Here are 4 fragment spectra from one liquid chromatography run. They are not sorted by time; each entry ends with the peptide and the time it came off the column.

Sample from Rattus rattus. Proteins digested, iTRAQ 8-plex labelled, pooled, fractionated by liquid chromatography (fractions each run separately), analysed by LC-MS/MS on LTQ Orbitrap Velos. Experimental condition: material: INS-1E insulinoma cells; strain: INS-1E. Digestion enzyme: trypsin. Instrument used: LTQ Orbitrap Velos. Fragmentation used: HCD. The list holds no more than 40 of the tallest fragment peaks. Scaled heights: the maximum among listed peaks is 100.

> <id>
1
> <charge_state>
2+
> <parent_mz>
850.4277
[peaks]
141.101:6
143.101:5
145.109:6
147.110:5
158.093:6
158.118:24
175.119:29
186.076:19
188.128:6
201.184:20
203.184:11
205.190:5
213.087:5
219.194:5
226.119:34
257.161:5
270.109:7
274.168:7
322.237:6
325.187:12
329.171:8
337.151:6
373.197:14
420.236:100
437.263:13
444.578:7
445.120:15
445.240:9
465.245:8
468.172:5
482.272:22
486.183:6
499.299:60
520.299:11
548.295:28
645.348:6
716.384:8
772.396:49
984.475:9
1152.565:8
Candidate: (+304.21)-DQPAPDGSEPQVR
ID confidence: very strong
Labelled peaks: y1-NH3 158.093; y1 175.119; int PD 213.087; int QP 226.119; y2-NH3 257.161; int PDG 270.109; int PQV 325.187; b1 420.236; y4-NH3 482.272; int PDGSE 486.183; y4 499.299; a2 520.299; b2 548.295; b3 645.348; b4 716.384; y7 772.396; y9 984.475; y11 1152.565
Eluted at 12.4 min

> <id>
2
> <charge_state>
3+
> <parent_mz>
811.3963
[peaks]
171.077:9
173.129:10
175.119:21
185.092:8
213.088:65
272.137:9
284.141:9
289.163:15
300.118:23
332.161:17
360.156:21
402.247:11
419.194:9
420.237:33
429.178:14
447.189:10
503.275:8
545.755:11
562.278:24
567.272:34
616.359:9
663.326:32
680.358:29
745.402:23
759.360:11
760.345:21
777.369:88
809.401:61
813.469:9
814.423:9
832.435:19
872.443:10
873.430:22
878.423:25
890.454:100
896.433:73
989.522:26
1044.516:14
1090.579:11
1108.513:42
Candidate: (+304.21)-DM(+15.99)LESPDFSTVLNTC(+57.02)LNR
ID confidence: very strong
Labelled peaks: y1 175.119; int SP 185.092; int PD 213.088; y2-NH3 272.137; y2 289.163; int SPD 300.118; int PDF 360.156; y3 402.247; b1 420.237; int SPDF 447.189; b2-CH4SO 503.275; y4 562.278; b2 567.272; b3-CH4SO 616.359; y5 663.326; b3 680.358; b4-CH4SO 745.402; y6-H2O 759.360; y6-NH3 760.345; y6 777.369; b4 809.401; b5-CH4SO 832.435; y7-H2O 872.443; y7-NH3 873.430; b5-H2O 878.423; y7 890.454; b5 896.433; y8 989.522; b7-CH4SO 1044.516; y9 1090.579; b7 1108.513
Eluted at 46.4 min

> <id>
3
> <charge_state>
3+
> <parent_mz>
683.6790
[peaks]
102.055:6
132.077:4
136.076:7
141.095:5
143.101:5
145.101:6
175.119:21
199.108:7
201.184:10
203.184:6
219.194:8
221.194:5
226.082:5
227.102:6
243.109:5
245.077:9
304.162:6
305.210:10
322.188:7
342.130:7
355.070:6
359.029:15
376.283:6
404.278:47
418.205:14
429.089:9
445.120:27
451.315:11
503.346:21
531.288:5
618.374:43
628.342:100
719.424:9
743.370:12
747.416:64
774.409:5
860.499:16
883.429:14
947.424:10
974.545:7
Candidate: (+304.21)-VVDEINQGM(+15.99)DPINER
ID confidence: very strong
Labelled peaks: immonium E 102.055; y1 175.119; int NQ 243.109; int DE 245.077; y2 304.162; whole tag 305.210; a1 376.283; b1 404.278; y3 418.205; b2 503.346; y4 531.288; b3 618.374; y5 628.342; a4 719.424; y6 743.370; b4 747.416; b5 860.499; y8-CH4SO 883.429; y8 947.424; b6 974.545
Eluted at 39.2 min

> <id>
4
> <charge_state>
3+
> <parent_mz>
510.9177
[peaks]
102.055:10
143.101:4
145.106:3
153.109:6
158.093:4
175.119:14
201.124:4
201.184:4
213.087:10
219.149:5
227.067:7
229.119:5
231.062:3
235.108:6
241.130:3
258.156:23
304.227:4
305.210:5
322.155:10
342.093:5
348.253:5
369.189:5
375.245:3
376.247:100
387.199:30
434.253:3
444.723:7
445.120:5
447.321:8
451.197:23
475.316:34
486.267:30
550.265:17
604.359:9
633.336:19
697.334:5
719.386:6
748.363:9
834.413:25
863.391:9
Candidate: (+304.21)-AVEDDFVEM(+15.99)R
ID confidence: very strong
Labelled peaks: immonium E 102.055; y1-NH3 158.093; y1 175.119; int VE-CO 201.124; int VE 229.119; int DD 231.062; y2-CH4SO 258.156; whole tag 305.210; y2 322.155; a1 348.253; b1 376.247; y3-CH4SO 387.199; a2 447.321; y3 451.197; b2 475.316; y4-CH4SO 486.267; y4 550.265; b3 604.359; y5-CH4SO 633.336; y5 697.334; b4 719.386; y6-CH4SO 748.363; b5 834.413; y7-CH4SO 863.391
Eluted at 35.5 min